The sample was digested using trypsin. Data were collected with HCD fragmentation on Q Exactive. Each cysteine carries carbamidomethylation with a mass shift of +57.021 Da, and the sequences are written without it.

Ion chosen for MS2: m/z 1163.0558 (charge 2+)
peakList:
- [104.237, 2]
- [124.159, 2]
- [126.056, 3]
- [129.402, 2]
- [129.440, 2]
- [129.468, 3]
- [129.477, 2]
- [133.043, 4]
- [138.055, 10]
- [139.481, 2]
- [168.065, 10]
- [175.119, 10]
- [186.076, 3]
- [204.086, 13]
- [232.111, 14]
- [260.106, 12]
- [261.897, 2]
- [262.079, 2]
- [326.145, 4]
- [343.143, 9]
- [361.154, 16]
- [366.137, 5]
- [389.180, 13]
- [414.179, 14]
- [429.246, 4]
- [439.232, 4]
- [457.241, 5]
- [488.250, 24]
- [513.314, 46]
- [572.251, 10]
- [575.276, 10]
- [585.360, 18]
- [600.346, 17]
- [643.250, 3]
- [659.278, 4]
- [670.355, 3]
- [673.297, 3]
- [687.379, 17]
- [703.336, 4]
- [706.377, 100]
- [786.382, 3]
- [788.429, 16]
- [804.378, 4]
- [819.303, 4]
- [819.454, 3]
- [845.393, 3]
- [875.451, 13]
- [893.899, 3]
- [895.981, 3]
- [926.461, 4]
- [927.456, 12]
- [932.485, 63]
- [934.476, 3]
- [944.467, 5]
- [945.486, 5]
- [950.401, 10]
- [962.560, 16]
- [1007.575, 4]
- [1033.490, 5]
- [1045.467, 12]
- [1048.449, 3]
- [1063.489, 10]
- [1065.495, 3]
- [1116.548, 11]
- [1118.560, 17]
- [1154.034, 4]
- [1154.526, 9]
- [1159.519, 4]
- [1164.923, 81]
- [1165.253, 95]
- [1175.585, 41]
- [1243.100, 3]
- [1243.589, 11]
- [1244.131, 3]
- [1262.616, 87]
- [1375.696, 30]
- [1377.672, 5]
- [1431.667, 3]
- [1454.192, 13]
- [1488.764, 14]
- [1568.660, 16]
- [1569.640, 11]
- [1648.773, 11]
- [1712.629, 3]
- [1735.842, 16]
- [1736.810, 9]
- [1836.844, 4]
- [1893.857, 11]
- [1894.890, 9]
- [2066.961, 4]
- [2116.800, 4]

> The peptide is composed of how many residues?
Number of residues: 22.

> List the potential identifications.
CVTAGTSCLISGWGSTSSPQLR
Confidence: very high

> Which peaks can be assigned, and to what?
133.043	a1
175.119	y1
232.111	a2
260.106	b2
343.143	b3-H2O
361.154	b3
414.179	b4-H2O
513.314	y4
572.251	b6-H2O
600.346	y5
659.278	b7-H2O
670.355	y6-NH3
687.379	y6
788.429	y7
819.303	b8-H2O
875.451	y8
932.485	y9
950.401	b9
1033.490	y20++
1045.467	b10-H2O
1063.489	b10
1118.560	y10
1154.034	precursor-H2O++
1154.526	precursor-NH3++
1175.585	y11
1262.616	y12
1375.696	y13
1488.764	y14
1735.842	y16

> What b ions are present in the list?
b2, b3, b9 and b10.

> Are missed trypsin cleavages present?
No, none.

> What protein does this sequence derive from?
Kallikrein-11 (KLK11, Q9UBX7), residues 167 to 188.

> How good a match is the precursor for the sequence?
The expected m/z is 1163.0517, making the error +3.5 ppm.